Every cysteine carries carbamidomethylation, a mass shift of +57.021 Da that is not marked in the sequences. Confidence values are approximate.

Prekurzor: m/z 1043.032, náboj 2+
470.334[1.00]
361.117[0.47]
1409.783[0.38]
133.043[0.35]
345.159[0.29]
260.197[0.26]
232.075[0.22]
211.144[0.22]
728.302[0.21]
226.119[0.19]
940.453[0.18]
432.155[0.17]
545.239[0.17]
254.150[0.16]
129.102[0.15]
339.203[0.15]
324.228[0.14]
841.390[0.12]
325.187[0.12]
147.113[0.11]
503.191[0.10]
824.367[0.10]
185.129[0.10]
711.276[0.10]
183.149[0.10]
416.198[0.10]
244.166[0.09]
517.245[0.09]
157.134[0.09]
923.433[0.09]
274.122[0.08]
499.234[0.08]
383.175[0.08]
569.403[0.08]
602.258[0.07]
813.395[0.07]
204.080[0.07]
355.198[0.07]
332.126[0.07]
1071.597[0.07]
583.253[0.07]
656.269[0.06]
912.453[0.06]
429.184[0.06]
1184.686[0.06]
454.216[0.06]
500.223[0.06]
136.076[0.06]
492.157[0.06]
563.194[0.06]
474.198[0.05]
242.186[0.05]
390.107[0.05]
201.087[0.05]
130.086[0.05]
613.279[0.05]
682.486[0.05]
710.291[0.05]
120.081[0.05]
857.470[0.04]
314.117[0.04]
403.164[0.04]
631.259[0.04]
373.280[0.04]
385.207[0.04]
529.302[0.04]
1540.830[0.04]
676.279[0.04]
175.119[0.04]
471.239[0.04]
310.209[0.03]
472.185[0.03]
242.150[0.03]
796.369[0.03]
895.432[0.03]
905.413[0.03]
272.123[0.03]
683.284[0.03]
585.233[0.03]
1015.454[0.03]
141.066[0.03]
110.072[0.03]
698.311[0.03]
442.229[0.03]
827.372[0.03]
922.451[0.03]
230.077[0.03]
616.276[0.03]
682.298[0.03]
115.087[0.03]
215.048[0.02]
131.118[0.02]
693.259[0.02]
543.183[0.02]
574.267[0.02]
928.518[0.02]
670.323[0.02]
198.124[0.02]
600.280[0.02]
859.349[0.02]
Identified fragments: y(1)+ = 147.113, y(2)+ = 260.197, y(3)+ = 373.280, y(4)+ = 470.334, y(5)+ = 569.403, y(6)+ = 682.486, y(9)+ = 1071.597, y(12)+ = 1409.783, y(13)+ = 1540.830, b(2)+ = 185.129, b(3)+ = 345.159, b(4)+ = 416.198, b(5)+ = 545.239, b(6)+ = 676.279, y(1)-H2O+ = 129.102, y(1)-NH3+ = 130.086, y(2)-H2O+ = 242.186, a(2)+ = 157.134, a(5)+ = 517.245, int AEM-H2O = 314.117, int PLL = 324.228, int AEM = 332.126, int PQL = 339.203, int CAE = 361.117, int CND = 390.107, int AEMP = 429.184, int NDLV = 442.229, int CAEM = 492.157, int PQLC = 499.234, int LCND = 503.191, int PQLCN = 613.279, int PQLCND = 728.302, C(cam) immonium = 133.043
Proposed peptide: ALCAEMPQLCNDLVPLLK, 0.99
Calculated monoisotopic mass: 2084.0468 Da; Share of listed intensity explained: 55%; Bonds covered: 12 of 17; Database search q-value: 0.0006; Protein match: DnaJ homolog subfamily C member 13 isoform X1 (LOC118265857, A0A9R0DP39); Residues: 1492-1509

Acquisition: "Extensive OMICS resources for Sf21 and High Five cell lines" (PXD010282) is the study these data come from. The study's record names Spodoptera frugiperda and Trichoplusia ni. Experimental condition: strain: Sf21; material: cells; extract: tryptic peptides, high pH reversed-phase prefractionated; method: MaxQuant Andromeda peak list, HCD FTMS. Digestion of the proteins employed trypsin. Fragment m/z values are singly charged equivalents where a charge could be assigned, and as recorded otherwise.